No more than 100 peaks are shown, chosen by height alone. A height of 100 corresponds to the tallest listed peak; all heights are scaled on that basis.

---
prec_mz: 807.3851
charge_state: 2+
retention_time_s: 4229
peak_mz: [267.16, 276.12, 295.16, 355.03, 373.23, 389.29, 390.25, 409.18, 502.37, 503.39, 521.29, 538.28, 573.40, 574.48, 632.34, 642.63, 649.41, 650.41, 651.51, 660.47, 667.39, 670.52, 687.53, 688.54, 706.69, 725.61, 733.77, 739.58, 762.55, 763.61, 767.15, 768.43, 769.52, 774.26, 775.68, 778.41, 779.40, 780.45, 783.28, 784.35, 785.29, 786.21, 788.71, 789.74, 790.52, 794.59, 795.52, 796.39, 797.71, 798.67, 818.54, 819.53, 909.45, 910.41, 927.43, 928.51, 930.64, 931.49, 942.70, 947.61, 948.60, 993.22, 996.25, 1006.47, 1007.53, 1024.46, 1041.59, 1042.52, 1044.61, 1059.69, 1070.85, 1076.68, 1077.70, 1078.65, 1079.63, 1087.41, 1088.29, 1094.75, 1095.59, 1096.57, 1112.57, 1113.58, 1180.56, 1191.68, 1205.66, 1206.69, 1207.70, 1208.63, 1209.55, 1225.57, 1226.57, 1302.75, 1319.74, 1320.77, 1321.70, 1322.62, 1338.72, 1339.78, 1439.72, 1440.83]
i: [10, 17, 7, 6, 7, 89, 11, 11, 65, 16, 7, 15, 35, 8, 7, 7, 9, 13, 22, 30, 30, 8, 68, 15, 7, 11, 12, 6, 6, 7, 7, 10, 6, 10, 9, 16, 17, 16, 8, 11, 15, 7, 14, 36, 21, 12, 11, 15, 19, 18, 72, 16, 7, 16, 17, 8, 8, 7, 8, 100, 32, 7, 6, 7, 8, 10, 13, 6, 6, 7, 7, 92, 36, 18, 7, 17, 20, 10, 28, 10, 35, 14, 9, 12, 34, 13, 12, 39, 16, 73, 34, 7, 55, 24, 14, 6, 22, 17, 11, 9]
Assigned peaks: y2 +TR 276.12 | y3 +L 389.29 | y4 +I 502.37 | y5 +A 573.40 | y6 +N 687.53 | y7 +M 818.54 | y8 +E 947.61 | y9 +E 1076.68 | y10 +E 1205.66 | y11 +N 1319.74 | y11^2 660.47 | b2 +FF 295.16 | b3 +N 409.18 | b4 +E 538.28 | b5 +E 667.39 | b6 +E 796.39 | b7 +M 927.43 | b8 +N 1041.59 | b9 +A 1112.57 | b10 +I 1225.57 | b11 +L 1338.72 | b12 +T 1439.72 | y6-NH3 670.52 | y9-NH3 1059.69 | y11-NH3 1302.75 | b4-NH3 521.29 | b5-H2O 649.41 | b5-NH3 650.41 | b6-H2O 778.41 | b6-NH3 779.40 | b7-H2O 909.45 | b7-NH3 910.41 | b8-NH3 1024.46 | b9-NH3 1095.59 | b10-NH3 1208.63 | a2 267.16 | a6 768.43 | y3 iso1 390.25 | y4 iso1 503.39 | y5 iso1 574.48 | y6 iso1 688.54 | y7 iso1 819.53 | b7 iso1 928.51 | y8 iso1 948.60 | b8 iso1 1042.52 | y9 iso1 1077.70 | b9-NH3 iso1 1096.57 | b9 iso1 1113.58 | y10 iso1 1206.69 | b10-NH3 iso1 1209.55 | b10 iso1 1226.57 | y11 iso1 1320.77 | b11 iso1 1339.78 | b12 iso1 1440.83
Possible identities:
* FFNEEEMNAILTR (confidence 99%)
PTMs: none
Elemental formula: C71H108N18O23S
Calculated mass: 1612.7555 Da
Error: +0.1 ppm
Intensity explained: 73%
Protein: Aspartate--tRNA ligase (aspS, Q183H4)
Location: 375-387
Taxon: Clostridioides difficile

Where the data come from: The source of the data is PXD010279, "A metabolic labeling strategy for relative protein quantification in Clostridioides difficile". The sample was prepared from Clostridioides difficile 630. Cytosolic protein from sonicated cells, 14N sample mixed 1:1 with 15N heavy standard, SDS-PAGE with 10 gel slices, in-gel trypsin digestion, iRT peptides; nanoLC C18 80 min gradient, LTQ Orbitrap Velos Pro, top-20 DDA. Sample details: strain: 630Δerm; material: cells; extract: cytosolic protein fraction; medium: brain heart infusion (BHI) complex medium; time: late exponential phase; internal standard: 15N-labelled cells grown on 15N-CDCM. Proteolytic enzyme: trypsin. These are CID spectra acquired on LTQ Orbitrap Velos. MS2 resolution: low (0.5 m/z tolerance).